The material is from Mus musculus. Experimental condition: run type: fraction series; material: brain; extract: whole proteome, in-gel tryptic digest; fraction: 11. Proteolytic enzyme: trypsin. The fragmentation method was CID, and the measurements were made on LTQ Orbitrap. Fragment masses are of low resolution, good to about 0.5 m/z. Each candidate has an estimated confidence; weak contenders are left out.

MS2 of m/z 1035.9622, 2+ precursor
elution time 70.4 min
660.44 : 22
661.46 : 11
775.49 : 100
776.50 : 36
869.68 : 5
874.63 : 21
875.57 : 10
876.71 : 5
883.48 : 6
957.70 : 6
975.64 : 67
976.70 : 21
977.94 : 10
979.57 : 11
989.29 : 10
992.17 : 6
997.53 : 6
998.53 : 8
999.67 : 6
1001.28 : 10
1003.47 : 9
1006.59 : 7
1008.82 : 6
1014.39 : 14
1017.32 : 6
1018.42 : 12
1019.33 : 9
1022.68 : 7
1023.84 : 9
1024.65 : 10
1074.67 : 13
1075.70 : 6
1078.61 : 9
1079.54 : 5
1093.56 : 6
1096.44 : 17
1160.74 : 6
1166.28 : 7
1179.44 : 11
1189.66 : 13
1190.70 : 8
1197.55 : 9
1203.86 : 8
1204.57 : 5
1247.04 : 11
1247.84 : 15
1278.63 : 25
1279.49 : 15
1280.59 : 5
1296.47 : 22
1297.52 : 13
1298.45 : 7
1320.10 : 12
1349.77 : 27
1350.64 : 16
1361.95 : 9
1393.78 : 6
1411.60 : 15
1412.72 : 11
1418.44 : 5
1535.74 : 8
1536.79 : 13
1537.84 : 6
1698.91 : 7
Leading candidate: WGEYWC[Carbamidomethyl]DVTVN[Deamidated]GLDTVR, very strong, 98%
Modified residues: carbamidomethylation on C6 and deamidation on N11; Formula: C92H131N23O30S; Precursor error: -2.6 ppm; Explained intensity: 64%; Bonds covered: 9 of 16; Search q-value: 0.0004; Source protein: Large ribosomal subunit protein bL9m (Mrpl9, Q99N94); Position in protein: 213-229; Organism: Mus musculus
Fragment ions:
| m/z | ion |
|---|---|
| 660.44 | y6 |
| 661.46 | y6 isotope |
| 775.49 | y7 |
| 776.50 | y7 isotope |
| 874.63 | y8 |
| 875.57 | y8 isotope |
| 957.70 | y9-H2O |
| 975.64 | y9 |
| 976.70 | y9 isotope |
| 997.53 | b7 |
| 1074.67 | y10 |
| 1075.70 | y10 isotope |
| 1096.44 | b8 |
| 1179.44 | b9-H2O |
| 1189.66 | y11 |
| 1190.70 | y11 isotope |
| 1197.55 | b9 |
| 1278.63 | b10-H2O |
| 1279.49 | b10-H2O isotope |
| 1296.47 | b10 |
| 1297.52 | b10 isotope |
| 1349.77 | y12 |
| 1350.64 | y12 isotope |
| 1411.60 | b11 |
| 1412.72 | b11 isotope |
| 1535.74 | y13 |
| 1698.91 | y14 |